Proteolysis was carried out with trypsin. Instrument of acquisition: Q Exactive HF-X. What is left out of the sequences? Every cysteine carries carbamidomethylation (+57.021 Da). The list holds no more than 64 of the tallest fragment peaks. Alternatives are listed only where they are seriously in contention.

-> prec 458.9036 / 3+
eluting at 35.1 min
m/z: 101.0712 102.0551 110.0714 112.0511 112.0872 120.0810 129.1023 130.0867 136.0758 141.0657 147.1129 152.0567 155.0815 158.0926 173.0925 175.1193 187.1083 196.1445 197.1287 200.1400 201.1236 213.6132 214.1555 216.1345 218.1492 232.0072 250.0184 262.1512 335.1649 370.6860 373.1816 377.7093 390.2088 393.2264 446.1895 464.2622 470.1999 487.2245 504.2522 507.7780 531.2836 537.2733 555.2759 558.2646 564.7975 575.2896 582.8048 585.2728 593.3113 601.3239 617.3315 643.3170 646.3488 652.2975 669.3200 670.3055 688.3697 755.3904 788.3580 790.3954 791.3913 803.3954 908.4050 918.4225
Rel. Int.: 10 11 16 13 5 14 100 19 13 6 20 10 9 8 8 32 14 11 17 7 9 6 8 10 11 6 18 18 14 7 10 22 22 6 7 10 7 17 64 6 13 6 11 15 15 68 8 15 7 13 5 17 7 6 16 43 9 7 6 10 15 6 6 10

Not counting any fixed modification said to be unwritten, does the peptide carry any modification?
Negative.

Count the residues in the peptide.
Residue count: 12.

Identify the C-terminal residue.
Arginine, symbol R.

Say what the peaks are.
mz,ion
175.1193,y1 +R
262.1512,y2 +S
390.2088,y3 +Q
504.2522,y4 +N
575.2896,y5 +A
688.3697,y6 +I
803.3954,y7 +D
918.4225,y8 +D
158.0926,y1-NH3
373.1816,y3-NH3
487.2245,y4-NH3
558.2646,y5-NH3
555.2759,b5-NH3
669.3200,b6-H2O
670.3055,b6-NH3
335.1649,b6-H2O 2+
101.0712,a1
214.1555,a2
446.1895,int(SKDD)
112.0872,imm. R-NH3

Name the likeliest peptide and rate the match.
QLSKDDIANQSR
Conf.: firm, 99%
Other possibilities: nothing close

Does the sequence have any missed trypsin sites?
Missed cleavages: 1; C-terminal to K4.

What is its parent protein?
Bcl-2 Bcl-2 homology region 1-3 domain-containing protein (DPMN_011455, A0A9D4N3Z9, Dreissena polymorpha), residues 16 to 27.

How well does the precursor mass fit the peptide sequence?
Error -0.7 ppm vs. calculated m/z 458.9039.